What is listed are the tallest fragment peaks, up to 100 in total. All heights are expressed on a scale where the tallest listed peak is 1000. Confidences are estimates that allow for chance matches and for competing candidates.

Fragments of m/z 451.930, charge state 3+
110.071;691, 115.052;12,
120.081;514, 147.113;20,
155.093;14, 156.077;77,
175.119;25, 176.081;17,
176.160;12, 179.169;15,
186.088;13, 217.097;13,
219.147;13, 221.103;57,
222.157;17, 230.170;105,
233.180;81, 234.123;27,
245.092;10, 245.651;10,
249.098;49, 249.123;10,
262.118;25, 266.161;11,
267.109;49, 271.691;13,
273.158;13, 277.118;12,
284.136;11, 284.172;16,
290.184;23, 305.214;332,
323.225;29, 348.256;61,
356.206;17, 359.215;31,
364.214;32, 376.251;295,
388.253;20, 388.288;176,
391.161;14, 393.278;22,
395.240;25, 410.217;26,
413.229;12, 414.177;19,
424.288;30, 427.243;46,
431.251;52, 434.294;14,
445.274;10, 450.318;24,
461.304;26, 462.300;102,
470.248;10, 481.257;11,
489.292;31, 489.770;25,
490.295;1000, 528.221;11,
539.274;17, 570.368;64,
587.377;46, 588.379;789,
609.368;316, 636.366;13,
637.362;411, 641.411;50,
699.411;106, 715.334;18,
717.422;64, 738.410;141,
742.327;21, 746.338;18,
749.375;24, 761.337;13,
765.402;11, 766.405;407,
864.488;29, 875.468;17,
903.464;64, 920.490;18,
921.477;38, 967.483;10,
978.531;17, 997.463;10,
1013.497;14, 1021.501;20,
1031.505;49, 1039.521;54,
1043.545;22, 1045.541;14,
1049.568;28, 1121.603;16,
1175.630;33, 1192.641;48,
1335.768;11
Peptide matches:
#1 (+304.21)-ANLNVYISR (very low)
Neutral mass: 1352.768 Da
Fragment annotation:
- 175.119: y1
- 305.214: tag ion
- 348.256: a1
- 376.251: b1
- 462.300: a2
- 481.257: y8-NH3++
- 489.770: y8++
- 490.295: b2
- 637.362: y5
- 699.411: b4-H2O
- 717.422: b4
- 864.488: y7
- 978.531: y8

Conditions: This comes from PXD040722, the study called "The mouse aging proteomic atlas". Organism of origin: Mus musculus. The sample: strain: C57BL/6J; genotype: wild type; mixed in run: ages 6, 15, 24 and 30 months. Digestion: trypsin. The instrument used was Orbitrap Fusion Lumos.